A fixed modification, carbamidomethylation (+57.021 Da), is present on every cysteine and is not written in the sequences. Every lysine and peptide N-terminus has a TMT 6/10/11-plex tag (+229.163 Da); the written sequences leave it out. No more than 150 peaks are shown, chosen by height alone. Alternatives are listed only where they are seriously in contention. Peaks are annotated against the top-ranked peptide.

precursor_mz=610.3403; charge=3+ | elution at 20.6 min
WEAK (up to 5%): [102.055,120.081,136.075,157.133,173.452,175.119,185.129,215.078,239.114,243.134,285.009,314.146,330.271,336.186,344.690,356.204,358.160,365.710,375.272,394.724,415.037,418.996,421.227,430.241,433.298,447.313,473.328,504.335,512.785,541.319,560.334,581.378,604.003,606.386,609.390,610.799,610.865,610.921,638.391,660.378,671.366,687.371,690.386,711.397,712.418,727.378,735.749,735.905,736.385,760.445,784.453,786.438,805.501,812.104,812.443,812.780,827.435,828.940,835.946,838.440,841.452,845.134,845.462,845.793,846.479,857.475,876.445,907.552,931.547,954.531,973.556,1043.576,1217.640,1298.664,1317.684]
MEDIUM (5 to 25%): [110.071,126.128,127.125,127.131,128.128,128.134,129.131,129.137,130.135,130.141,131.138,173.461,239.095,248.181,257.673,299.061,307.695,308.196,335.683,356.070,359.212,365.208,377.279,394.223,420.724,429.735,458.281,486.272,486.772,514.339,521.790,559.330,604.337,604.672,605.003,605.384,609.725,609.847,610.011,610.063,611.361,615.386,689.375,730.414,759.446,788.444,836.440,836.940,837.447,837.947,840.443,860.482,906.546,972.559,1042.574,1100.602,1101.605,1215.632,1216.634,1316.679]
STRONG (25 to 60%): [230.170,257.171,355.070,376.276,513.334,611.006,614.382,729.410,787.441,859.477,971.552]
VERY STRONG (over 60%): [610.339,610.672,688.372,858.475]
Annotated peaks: 376.276 y1; 513.334 y2; 257.171 y2^2; 614.382 y3; 307.695 y3^2; 729.410 y4; 365.208 y4^2; 486.272 y6^2; 1042.574 y7; 521.790 y7^2; 735.905 y11^2; 359.212 b1; 458.281 b2; 559.330 b3; 688.372 b4; 787.441 b5; 858.475 b6; 971.552 b7; 1100.602 b8; 1215.632 b9; 1316.679 b10; 727.378 b11^2; 711.397 y4-H2O; 356.204 y4-H2O^2; 840.443 y5-H2O; 420.724 y5-H2O^2; 512.785 y7-H2O^2; 541.319 b3-H2O; 1298.664 b10-H2O; 660.378 a4; 759.446 a5; 604.337 prec-H2O^3; 610.339 prec^3; 157.133 int. AL-CO; 185.129 int. AL; 239.114 int. TH; 243.134 int. LE; 358.160 int. LED; 102.055 Imm-E; 110.071 Imm-H; 230.170 intact tag; 126.128 reporter ion; 127.125 reporter ion; 127.131 reporter ion; 128.128 reporter ion; 128.134 reporter ion; 129.131 reporter ion; 129.137 reporter ion; 130.135 reporter ion; 130.141 reporter ion; 131.138 reporter ion; 257.673 y2^2 isotope; 308.196 y3^2 isotope; 365.710 y4^2 isotope; 377.279 y1 isotope; 421.227 y5-H2O^2 isotope; 486.772 y6^2 isotope; 514.339 y2 isotope; 560.334 b3 isotope; 604.672 prec-H2O^3 isotope; 605.003 prec-H2O^3 2nd isotope; 610.672 prec^3 isotope; 615.386 y3 isotope; 689.375 b4 isotope; 730.414 y4 isotope; 760.445 a5 isotope; 788.444 b5 isotope; 841.452 y5-H2O isotope; 859.477 b6 isotope; 860.482 b6 2nd isotope; 972.559 b7 isotope; 973.556 b7 2nd isotope; 1043.576 y7 isotope; 1101.605 b8 isotope; 1216.634 b9 isotope; 1217.640 b9 2nd isotope; 1317.684 b10 isotope
Best candidate: EVTEVALEDTHK
Reliability: almost certain
Modified residues: only the fixed ones
Formula: C74[13C]8H135N17[15N]2O27
Calculated mass: 1827.9984 Da
Precursor mass error: +0.4 ppm
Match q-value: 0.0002
Protein's organism: Homo sapiens
Precursor neutral mass: 1827.999 Da
Residues whose order the peaks leave open: none

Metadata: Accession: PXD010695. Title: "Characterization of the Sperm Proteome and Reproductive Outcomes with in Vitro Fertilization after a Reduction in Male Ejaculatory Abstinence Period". In terms of species, the sample is from Homo sapiens. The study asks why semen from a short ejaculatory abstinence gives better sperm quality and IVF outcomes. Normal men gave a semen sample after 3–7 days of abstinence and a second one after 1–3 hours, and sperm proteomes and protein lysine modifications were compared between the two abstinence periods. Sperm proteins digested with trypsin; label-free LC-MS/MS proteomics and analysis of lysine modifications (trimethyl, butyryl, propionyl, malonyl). For digestion, trypsin was used. MS/MS on Orbitrap Fusion, fragmentation by HCD.